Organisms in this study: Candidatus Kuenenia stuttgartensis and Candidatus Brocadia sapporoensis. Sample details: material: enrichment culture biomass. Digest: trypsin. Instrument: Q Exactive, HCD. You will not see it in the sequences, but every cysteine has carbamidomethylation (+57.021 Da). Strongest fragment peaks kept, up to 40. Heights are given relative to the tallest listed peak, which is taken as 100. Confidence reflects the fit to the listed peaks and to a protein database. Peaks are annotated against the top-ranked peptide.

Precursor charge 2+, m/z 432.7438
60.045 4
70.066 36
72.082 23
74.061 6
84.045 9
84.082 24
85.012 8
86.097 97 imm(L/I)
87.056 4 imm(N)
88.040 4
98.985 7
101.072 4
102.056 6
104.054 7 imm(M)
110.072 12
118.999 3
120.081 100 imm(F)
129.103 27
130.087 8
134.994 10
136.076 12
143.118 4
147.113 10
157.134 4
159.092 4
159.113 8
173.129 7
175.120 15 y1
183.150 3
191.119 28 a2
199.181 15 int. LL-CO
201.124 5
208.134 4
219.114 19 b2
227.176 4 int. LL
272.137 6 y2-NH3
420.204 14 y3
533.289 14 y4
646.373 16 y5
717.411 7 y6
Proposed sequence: FALLMNR, secure, 99%
PTMs: none | Chemical formula: C39H65N11O9S | Matched intensity: 58% | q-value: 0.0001 | Protein match: Carbamoyl phosphate synthase large chain (carB, Q1Q2K7) | Organism: Kuenenia stuttgartiensis | Neutral mass: 863.473 Da | Order taken from the database: M5-N6